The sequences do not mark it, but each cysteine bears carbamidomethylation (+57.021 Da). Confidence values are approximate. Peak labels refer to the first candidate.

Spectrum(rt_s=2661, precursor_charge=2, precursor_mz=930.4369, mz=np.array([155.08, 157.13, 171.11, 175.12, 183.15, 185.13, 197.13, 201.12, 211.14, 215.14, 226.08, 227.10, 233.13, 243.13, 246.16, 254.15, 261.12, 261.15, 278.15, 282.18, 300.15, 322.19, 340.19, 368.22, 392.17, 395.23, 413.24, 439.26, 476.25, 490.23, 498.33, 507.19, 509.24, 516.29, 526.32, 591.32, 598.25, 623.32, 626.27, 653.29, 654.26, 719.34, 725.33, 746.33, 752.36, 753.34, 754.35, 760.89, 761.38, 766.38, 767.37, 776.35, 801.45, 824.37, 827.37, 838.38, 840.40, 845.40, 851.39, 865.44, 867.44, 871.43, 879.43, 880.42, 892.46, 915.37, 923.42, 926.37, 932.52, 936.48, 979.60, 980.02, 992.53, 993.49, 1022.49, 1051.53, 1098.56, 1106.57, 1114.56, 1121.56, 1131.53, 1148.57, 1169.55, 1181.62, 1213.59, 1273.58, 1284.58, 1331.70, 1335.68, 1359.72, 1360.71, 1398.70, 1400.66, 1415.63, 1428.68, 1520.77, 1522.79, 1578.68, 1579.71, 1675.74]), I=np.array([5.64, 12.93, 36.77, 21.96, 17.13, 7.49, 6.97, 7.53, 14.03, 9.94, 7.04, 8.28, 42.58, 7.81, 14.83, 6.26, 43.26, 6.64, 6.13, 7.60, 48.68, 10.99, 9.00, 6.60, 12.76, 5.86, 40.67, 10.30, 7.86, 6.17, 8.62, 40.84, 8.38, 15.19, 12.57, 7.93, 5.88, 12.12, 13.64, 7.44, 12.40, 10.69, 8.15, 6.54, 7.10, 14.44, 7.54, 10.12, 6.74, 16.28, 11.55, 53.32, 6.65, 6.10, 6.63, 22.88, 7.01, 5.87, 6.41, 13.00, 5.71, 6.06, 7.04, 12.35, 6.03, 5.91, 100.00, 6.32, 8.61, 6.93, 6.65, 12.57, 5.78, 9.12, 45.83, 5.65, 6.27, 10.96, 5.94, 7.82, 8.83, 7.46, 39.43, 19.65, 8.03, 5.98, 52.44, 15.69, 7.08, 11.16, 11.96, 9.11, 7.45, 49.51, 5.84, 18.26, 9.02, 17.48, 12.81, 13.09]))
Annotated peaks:
m/z 175.12: y1+ +R
m/z 246.16: y2+ +A
m/z 476.25: y4+ +TE
m/z 719.34: y6+ +NE
m/z 776.35: y7+ +G
m/z 923.42: y8+ +F
m/z 1022.49: y9+ +V
m/z 1169.55: y10+ +F
m/z 1284.58: y11+ +D
m/z 1415.63: y12+ +M
m/z 1578.68: y13+ +Y
m/z 1675.74: y14+ +P
m/z 185.13: b2+ +AL
m/z 282.18: b3+ +P
m/z 838.38: b7+
m/z 157.13: a2+
m/z 392.17: PYM internal
m/z 507.19: PYMD internal
m/z 509.24: DFVF internal
m/z 654.26: PYMDF internal
Proposed peptides: {"ALPYMDFVFGNETEAR": "high"}
PTMs: none | Monoisotopic mass: 1858.8560 Da | Precursor error: +1.8 ppm | Matched intensity: 38% | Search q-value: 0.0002 | Precursor neutral mass: 1858.859 Da
Likely interfering peptide: GLENDPIEIDFTPPFR [z=2] - b2+ 171.11, b3+ 300.15, y2+ 322.19, y4+ 516.29, y7+ 879.43, y9+ 1121.56, y11+ 1331.70

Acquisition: The specimen is from Nicotiana benthamiana. The protease used was trypsin. For these measurements the instrument was Q Exactive and fragmentation was done by HCD.